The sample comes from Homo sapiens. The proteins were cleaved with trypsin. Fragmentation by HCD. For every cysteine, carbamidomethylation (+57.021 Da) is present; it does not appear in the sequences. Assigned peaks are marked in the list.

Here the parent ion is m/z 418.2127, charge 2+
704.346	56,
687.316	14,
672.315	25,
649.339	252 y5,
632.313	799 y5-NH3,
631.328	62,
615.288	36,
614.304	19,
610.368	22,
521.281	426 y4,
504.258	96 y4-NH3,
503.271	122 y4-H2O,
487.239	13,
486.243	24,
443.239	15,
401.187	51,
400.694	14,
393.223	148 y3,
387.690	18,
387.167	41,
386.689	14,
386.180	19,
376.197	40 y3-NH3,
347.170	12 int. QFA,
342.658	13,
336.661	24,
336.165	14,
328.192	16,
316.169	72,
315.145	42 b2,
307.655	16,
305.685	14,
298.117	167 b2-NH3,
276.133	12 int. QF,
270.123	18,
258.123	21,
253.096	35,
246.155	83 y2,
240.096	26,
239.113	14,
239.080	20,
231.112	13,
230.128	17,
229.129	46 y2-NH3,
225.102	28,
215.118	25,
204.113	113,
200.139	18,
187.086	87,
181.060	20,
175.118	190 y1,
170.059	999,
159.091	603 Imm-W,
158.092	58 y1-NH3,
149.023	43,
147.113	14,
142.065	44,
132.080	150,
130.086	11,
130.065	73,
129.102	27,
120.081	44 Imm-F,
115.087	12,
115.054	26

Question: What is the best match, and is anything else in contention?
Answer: {"WQQFAR": "almost certain"}

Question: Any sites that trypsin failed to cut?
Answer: No missed sites.

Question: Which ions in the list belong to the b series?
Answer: b2.

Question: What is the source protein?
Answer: Ribosome biogenesis regulatory protein homolog (RRS1, Q15050), residues 114 to 119.